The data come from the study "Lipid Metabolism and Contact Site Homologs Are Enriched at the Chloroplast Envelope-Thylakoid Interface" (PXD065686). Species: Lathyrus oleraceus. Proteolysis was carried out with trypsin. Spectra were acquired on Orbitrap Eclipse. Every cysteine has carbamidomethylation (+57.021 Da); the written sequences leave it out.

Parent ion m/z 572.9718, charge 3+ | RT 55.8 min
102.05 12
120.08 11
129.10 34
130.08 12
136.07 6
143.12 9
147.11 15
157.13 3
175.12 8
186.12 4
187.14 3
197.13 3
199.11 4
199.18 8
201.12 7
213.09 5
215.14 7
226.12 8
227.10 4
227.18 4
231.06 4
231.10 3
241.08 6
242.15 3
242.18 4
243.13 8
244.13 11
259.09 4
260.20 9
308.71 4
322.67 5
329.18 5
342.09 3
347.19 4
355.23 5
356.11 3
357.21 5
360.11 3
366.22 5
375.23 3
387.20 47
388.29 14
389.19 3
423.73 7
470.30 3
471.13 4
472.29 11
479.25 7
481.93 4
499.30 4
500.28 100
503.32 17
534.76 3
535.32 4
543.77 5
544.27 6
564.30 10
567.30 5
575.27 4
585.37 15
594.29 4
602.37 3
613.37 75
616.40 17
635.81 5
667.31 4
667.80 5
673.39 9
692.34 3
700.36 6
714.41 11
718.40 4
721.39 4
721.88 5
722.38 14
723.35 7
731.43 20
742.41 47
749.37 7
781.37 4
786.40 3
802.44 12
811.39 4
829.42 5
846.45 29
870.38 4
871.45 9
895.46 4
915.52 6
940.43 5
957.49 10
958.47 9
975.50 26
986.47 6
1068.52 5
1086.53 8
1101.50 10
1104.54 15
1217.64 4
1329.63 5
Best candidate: RTEILEEDDLDKLK
Confidence in the match: near certain, 99%
Precursor mass error: -0.3 ppm; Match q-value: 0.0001; Protein match: Translation initiation factor IF-2, chloroplastic (KIW84_010146, A0A9D4YJ53); Residues: 481-494; Observed mass: 1715.894 Da; Order not fixed by the main ion series: R1-E3
Annotation:
102.05 → Imm-E
129.10 → y1-H2O
130.08 → y1-NH3
147.11 → y1
199.18 → internal IL-CO
213.09 → internal TE-H2O
215.14 → internal EI-CO
227.18 → internal IL
231.06 → internal DD
231.10 → internal TE
241.08 → internal EE-H2O
242.18 → y2-H2O
243.13 → internal EI
244.13 → internal DK
259.09 → internal EE
260.20 → y2
308.71 → y5^2
342.09 → internal EDD-H2O
357.21 → y6-H2O^2
360.11 → internal EDD
366.22 → y6^2
387.20 → b3
388.29 → y3
423.73 → y7^2
470.30 → internal LDKL
472.29 → a4
479.25 → y8-H2O^2
500.28 → b4
503.32 → y4
543.77 → y9-H2O^2
544.27 → y9-H2O^2 iso1
585.37 → a5
613.37 → b5
616.40 → y5
714.41 → a6
731.43 → y6
742.41 → b6
846.45 → y7
871.45 → b7
957.49 → y8-H2O
958.47 → y8-NH3
975.50 → y8
986.47 → b8
1086.53 → y9-H2O
1101.50 → b9
1104.54 → y9